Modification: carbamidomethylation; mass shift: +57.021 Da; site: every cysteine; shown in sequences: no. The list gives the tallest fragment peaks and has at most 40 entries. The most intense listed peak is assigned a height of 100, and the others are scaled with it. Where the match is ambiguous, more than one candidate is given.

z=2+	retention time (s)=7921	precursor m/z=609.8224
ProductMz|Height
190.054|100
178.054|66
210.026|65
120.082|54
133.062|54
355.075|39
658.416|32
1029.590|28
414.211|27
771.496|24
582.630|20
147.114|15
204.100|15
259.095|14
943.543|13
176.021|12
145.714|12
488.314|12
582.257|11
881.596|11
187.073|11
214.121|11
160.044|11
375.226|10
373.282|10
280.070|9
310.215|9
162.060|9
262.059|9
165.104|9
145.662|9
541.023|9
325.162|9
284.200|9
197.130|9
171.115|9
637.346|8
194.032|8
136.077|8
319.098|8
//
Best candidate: (ac)-M(ox)EEIGILVEK
Certainty: 0.99
Modifications: acetylation on the N-terminus and oxidation on M1 | Formula: C53H91N11O19S | Protein match: 26S proteasome regulatory subunit 6B (PSMC4, P43686) | Organism: Homo sapiens | Observed mass: 1217.630 Da | Residues whose order the peaks leave open: G5-I6, V8-E9
Interpreted peaks: 147.114 is y1, 375.226 is y3, 488.314 is y4, 658.416 is y6, 771.496 is y7, 1029.590 is y9, 190.054 is b1, 319.098 is b2, 162.060 is a1, 284.200 is internal-IGI

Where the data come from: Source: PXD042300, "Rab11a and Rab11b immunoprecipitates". Sample species: Homo sapiens. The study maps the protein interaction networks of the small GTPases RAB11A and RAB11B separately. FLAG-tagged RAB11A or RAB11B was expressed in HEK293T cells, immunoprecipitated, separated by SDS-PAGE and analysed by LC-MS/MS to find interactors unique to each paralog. Conditions of this sample: strain: HEK293T; material: cell lysate immunoprecipitate; genotype: transient overexpression of 3xFLAG-RAB11B; treatment: pull-down bait: FLAG-RAB11B; extract: anti-FLAG M2 immunoprecipitate, SDS-PAGE in-gel trypsin digest. Digestion protease: trypsin. Setup: Q Exactive HF, HCD.